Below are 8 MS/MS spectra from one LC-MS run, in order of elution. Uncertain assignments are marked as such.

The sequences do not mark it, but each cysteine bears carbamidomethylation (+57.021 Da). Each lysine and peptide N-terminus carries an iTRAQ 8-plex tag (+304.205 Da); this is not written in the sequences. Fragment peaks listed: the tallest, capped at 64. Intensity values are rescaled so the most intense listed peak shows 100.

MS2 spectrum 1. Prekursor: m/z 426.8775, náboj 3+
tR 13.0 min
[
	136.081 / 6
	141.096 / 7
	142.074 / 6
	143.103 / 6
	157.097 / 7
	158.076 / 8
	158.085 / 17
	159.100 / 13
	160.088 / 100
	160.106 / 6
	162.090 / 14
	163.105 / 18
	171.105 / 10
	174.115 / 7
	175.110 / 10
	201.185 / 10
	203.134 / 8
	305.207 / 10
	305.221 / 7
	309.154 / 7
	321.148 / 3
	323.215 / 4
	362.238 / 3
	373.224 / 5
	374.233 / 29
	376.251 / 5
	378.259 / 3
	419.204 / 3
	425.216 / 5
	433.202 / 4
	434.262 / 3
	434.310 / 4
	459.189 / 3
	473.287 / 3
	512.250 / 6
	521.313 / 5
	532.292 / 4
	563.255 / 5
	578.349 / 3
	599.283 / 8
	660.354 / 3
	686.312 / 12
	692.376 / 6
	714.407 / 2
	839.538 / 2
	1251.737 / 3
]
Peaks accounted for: none
Likeliest peptide: no reliable match

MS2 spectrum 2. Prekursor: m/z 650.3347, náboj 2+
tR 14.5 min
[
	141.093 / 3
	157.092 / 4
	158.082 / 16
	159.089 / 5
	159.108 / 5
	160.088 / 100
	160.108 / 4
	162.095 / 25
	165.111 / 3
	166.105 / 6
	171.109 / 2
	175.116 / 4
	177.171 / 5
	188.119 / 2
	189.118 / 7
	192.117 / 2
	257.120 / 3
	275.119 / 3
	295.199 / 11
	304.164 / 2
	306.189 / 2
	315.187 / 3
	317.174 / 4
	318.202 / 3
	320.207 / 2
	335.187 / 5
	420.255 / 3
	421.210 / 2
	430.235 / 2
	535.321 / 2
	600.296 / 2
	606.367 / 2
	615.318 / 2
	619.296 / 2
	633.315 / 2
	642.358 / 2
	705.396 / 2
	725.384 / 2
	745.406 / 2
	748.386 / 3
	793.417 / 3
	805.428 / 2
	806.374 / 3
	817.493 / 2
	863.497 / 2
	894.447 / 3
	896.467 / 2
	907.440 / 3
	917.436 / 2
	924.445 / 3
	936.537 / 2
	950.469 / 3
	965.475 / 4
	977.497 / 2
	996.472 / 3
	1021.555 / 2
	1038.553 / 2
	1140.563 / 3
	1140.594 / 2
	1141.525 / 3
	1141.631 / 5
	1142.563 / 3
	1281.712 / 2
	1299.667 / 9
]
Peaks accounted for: none
Likeliest peptide: none found

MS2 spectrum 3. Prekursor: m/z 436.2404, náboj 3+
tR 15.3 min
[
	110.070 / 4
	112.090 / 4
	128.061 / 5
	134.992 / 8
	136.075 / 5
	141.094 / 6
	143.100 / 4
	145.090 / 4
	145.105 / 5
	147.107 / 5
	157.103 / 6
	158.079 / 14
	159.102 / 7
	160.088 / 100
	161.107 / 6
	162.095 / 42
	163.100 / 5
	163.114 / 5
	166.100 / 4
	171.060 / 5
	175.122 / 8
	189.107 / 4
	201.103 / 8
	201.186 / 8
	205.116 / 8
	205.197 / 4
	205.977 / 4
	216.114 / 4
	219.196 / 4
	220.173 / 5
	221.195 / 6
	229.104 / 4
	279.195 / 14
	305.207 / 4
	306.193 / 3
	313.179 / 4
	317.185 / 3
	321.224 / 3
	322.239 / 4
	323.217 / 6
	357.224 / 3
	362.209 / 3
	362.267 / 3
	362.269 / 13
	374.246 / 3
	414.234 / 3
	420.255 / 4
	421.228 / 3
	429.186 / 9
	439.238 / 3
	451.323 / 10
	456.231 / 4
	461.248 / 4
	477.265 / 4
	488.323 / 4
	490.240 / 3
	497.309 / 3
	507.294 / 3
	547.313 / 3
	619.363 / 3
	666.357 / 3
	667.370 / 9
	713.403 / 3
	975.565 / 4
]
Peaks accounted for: none
Likeliest peptide: no reliable match

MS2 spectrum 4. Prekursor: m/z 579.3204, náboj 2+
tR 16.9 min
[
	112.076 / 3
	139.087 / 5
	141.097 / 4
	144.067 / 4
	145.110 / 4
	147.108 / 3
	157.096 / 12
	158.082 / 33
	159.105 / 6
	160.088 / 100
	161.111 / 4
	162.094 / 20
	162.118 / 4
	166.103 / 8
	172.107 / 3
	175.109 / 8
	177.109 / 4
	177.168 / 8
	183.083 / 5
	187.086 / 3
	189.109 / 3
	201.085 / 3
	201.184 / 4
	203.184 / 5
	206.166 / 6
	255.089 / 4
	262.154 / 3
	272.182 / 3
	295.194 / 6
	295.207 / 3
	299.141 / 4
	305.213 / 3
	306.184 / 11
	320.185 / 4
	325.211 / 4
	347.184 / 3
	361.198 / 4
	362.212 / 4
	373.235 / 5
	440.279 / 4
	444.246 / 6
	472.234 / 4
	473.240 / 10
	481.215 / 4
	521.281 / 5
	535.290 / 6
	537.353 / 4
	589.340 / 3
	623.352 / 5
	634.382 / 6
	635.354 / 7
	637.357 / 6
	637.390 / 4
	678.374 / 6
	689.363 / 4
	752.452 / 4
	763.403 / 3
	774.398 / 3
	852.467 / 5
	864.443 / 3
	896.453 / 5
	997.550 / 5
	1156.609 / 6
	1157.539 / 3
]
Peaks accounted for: none
Likeliest peptide: no peptide assigned

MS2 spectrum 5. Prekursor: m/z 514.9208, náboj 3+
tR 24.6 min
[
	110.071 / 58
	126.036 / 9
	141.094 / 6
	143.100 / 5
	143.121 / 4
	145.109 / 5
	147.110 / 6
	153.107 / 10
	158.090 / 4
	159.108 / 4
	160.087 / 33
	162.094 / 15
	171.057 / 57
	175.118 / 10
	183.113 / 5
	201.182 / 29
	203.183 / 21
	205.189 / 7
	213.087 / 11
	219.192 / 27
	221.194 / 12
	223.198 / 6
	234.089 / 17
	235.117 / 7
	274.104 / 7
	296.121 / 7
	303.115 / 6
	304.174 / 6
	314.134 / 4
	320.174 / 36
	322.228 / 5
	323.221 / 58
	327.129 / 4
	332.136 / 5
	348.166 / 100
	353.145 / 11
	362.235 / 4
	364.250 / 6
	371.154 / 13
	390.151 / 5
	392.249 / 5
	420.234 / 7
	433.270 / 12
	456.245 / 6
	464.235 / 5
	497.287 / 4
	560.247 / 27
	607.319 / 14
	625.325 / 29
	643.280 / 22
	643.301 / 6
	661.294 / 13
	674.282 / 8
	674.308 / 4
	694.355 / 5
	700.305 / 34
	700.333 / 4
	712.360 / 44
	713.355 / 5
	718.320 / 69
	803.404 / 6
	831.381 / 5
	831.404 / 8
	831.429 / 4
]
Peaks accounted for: none
Likeliest peptide: unidentified

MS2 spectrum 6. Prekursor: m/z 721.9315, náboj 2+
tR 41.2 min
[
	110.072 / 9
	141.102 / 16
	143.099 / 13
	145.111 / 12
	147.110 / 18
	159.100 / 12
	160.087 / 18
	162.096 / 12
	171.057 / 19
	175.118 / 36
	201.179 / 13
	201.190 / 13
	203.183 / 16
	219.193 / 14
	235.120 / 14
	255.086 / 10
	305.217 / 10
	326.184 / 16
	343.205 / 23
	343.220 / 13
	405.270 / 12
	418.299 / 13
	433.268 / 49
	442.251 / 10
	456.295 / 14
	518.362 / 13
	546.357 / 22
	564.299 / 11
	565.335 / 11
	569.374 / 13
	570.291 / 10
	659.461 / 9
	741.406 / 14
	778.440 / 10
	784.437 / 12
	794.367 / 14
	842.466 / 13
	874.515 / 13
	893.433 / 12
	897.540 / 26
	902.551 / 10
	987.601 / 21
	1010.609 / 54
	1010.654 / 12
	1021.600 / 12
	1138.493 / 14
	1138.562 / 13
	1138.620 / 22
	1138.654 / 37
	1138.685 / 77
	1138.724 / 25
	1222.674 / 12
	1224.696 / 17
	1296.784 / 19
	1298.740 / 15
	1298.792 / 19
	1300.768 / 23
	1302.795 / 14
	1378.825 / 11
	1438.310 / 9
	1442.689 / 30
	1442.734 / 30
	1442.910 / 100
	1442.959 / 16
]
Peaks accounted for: none
Likeliest peptide: not identified

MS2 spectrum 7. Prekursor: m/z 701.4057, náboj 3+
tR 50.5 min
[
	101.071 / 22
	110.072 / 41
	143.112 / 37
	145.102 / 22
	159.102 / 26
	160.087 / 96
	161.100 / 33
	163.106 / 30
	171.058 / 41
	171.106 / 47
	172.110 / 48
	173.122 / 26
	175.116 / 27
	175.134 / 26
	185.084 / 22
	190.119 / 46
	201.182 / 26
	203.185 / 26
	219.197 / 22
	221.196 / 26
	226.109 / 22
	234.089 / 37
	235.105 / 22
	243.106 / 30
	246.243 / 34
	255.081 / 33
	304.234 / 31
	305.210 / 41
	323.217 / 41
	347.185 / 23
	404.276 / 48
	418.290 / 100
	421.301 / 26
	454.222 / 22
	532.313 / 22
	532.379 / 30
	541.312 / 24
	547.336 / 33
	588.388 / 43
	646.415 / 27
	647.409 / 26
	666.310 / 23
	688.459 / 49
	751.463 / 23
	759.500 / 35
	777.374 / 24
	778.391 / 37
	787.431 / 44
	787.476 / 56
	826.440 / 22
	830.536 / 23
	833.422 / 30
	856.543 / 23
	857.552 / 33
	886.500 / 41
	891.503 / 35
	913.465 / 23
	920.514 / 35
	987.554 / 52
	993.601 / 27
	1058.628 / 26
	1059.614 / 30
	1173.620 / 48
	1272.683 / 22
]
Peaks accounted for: none
Likeliest peptide: no peptide assigned

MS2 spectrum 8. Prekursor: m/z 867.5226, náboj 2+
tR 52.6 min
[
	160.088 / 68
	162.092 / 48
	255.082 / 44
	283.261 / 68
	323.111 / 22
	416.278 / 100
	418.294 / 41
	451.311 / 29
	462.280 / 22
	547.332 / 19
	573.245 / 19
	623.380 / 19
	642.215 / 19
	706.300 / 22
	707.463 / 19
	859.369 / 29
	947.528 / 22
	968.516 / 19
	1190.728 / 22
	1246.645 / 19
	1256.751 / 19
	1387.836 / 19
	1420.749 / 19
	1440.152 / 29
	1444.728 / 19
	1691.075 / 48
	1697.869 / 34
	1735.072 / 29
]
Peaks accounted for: none
Likeliest peptide: no peptide assigned

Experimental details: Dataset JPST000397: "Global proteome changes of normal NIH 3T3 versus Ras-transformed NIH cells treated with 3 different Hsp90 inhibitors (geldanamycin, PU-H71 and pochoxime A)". The analysed material came from Mus musculus. Experimental condition: material: cultured fibroblast cells; time: 24 h treatment; medium: DMEM with 10% fetal bovine serum; mixed in run: normal NIH-3T3 and Ras-transformed NIH-3T3 cells treated with vehicle (DMSO), geldanamycin, PU-H71 or pochoxime A. The proteins had been digested by trypsin. Run on TripleTOF 5600.